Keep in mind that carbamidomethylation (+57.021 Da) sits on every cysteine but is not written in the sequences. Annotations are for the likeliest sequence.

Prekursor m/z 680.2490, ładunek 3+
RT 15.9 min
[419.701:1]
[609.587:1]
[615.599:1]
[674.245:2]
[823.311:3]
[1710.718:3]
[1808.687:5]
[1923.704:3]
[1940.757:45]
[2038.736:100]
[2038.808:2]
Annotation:
823.311	y13^2+
1808.687	y14
1923.704	y15
674.245	parent-H2O^3+
2038.736	parent
Rank 1: DDYPSRGY[+79.9663]SDRDGY[+79.9663]GR
P(correct): 25%
Also possible: DDYPSRGY[+79.9663]S[+79.9663]DRDGYGR 10%; DDYPS[+79.9663]RGY[+79.9663]SDRDGYGR 5%; DDYPSRGYS[+79.9663]DRDGY[+79.9663]GR 5%
Localization is not certain.
Observed mass: 2037.725 Da

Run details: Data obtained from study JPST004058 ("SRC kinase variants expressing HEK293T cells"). Organism: Homo sapiens. Experimental condition: strain: HEK293T; material: cell lysate; extract: TiO2 phosphopeptide enrichment. The proteins underwent trypsin digestion.